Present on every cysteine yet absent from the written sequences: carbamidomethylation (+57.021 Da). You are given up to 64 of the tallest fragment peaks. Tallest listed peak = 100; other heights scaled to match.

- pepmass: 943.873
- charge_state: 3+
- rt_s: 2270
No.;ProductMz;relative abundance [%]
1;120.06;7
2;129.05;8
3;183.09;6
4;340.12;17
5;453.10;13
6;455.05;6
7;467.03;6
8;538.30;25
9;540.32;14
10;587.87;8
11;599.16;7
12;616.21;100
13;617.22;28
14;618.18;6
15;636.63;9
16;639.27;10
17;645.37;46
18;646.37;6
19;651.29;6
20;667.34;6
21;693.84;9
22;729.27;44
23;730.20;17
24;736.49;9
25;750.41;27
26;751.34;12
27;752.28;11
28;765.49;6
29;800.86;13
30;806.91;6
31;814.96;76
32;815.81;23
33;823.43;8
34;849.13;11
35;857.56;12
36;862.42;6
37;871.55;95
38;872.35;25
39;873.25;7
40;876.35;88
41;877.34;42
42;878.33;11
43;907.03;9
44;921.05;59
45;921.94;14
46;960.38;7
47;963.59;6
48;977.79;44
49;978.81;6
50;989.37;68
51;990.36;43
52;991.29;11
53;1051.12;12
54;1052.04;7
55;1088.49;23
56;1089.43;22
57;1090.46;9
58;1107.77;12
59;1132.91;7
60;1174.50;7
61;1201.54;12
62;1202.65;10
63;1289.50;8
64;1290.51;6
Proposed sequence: KAQLVVIAHDVDPLELVLFLPALCR
Estimated probability: 0.99
Mods: only the fixed ones
Molecular formula: C131H217N33O34S
Matched intensity: 75%
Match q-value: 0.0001
Source protein: Large ribosomal subunit protein eL8 (RpL7A, P46223)
Residues: 156-180
Species: Drosophila melanogaster
Assignments: 616.21: y5, 729.27: y6, 876.35: y7, 989.37: y8, 1088.49: y9, 1201.54: y10, 540.32: b5, 639.27: b6, 823.43: b8, 960.38: b9, 538.30: b10^2, 1174.50: b11, 587.87: b11^2, 1289.50: b12, 645.37: b12^2, 693.84: b13^2, 750.41: b14^2, 814.96: b15^2, 871.55: b16^2, 921.05: b17^2, 977.79: b18^2, 1051.12: b19^2, 1107.77: b20^2, 599.16: y5-17, 183.09: b2-17, 862.42: b16-18^2, 120.06: imm F, 617.22: y5 M+1, 730.20: y6 M+1, 877.34: y7 M+1, 990.36: y8 M+1, 1202.65: y10 M+1, 1290.51: b12 M+1

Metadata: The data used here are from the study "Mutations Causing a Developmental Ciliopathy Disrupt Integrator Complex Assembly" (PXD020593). Species in the dataset: Drosophila melanogaster and Homo sapiens. Experimental condition: strain: S2. Proteolysis was carried out with trypsin. Acquisition instrument: Orbitrap Fusion. Fragment m/z values are accurate only to about 0.5.